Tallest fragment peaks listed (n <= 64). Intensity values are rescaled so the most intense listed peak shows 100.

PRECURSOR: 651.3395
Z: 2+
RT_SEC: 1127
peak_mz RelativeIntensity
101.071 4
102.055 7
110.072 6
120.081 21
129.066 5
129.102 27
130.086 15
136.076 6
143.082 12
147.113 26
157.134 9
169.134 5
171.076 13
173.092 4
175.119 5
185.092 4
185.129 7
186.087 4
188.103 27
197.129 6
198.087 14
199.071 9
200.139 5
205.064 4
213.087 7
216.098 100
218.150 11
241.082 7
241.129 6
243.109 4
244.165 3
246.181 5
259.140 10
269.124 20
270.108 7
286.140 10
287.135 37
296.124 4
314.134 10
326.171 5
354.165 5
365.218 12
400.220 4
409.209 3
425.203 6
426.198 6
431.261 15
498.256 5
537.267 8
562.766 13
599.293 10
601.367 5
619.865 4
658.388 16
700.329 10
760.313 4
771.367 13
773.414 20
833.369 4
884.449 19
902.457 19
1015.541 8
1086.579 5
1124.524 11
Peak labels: 147.113 (y1) | 246.181 (y2) | 431.261 (y4) | 601.367 (y6) | 658.388 (y7) | 773.414 (y8) | 902.457 (y9) | 1015.541 (y10) | 1086.579 (y11) | 216.098 (b2) | 287.135 (b3) | 400.220 (b4) | 129.102 (y1-H2O) | 130.086 (y1-NH3) | 884.449 (y9-H2O) | 198.087 (b2-H2O) | 199.071 (b2-NH3) | 269.124 (b3-H2O) | 270.108 (b3-NH3) | 188.103 (a2) | 259.140 (a3) | 157.134 (int. AI-CO) | 173.092 (int. TA) | 185.129 (int. AI) | 186.087 (int. GQ) | 101.071 (Q immonium) | 102.055 (E immonium)
Proposed sequence: NTAIEDGGIGQVK
Confidence: 99%
Next best: nothing close
Mods: none
Molecular formula: C54H92N16O21
Theoretical neutral mass: 1300.6623 Da
Mass error: +1.7 ppm
Cleavages seen: 9 of 12
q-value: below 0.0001
Source protein: Thioredoxin peroxidase (VSAL_I2441, B6EK71)
Protein positions: 87-99
Species: Aliivibrio salmonicida
Measured neutral mass: 1300.664 Da
Residues the ladder does not order: N1-T2, G8-I9, G10-Q11

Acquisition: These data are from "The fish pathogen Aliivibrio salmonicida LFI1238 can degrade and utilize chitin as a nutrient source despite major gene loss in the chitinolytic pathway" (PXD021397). The sample analysed here came from Aliivibrio salmonicida LFI1238. Sample conditions: strain: LFI1238; medium: minimal medium with 1% beta-chitin as sole carbon source; time: mid-exponential phase. The digest was prepared with trypsin. Spectra were recorded on Q Exactive using HCD fragmentation.